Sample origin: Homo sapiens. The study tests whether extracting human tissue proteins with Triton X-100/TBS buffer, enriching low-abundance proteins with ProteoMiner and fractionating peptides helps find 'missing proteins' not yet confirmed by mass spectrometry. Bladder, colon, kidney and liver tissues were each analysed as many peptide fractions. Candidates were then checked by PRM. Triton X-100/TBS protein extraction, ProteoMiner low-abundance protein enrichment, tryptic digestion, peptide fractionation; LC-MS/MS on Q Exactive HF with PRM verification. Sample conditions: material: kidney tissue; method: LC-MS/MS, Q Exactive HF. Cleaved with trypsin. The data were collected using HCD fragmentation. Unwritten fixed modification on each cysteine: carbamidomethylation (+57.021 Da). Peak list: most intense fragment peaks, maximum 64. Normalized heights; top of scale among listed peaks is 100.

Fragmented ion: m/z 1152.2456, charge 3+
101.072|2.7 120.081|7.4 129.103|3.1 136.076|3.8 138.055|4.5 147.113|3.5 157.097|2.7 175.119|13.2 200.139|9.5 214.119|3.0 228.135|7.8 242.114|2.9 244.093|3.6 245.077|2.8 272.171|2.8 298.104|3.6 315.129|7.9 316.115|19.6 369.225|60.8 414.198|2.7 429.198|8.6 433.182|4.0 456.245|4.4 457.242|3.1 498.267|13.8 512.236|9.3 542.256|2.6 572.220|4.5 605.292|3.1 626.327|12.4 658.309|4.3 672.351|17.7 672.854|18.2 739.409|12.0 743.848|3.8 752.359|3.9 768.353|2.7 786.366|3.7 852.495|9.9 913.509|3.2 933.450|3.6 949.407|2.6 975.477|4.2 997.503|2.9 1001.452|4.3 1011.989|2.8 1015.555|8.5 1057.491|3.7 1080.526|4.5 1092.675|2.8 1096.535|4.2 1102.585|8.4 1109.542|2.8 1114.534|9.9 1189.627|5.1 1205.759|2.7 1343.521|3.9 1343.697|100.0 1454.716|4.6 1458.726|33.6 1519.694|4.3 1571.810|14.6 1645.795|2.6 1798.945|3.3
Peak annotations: imm(Q) 101.072, imm(Y) 136.076, y1 175.119, internal-NL-CO 200.139, internal-VN 214.119, internal-NL 228.135, internal-PGS 242.114, internal-NE 244.093, b2 245.077, y2 272.171, b3-H2O 298.104, internal-NEA 315.129, b3 316.115, y3 369.225, internal-NEAV 414.198, b4 429.198, internal-NLLD 456.245, internal-QNTI 457.242, y4 498.267, b5-H2O 512.236, internal-PGSSYL 605.292, y5 626.327, b6 658.309, y12 2+ 672.351, y12 2+ isotope 672.854, y6 739.409, b7-H2O 768.353, b7 786.366, y7 852.495, b9 1001.452, y8 1015.555, b10-H2O 1096.535, y9 1102.585, b10 1114.534, y10 1189.627, y12 1343.697, y13 1458.726, y14 1571.810, y16 1798.945
Best hit: EDAITQQNTIQNEAVNLLDPGSSYLLQEPPR with an M+1 precursor (prob. 0.90)
Theoretical neutral mass: 3452.7060 Da
Protein match: PRKC apoptosis WT1 regulator protein (PAWR, Q96IZ0)
Residues: 190-220
Species: Homo sapiens
Neutral mass: 3453.715 Da (M+1 peak)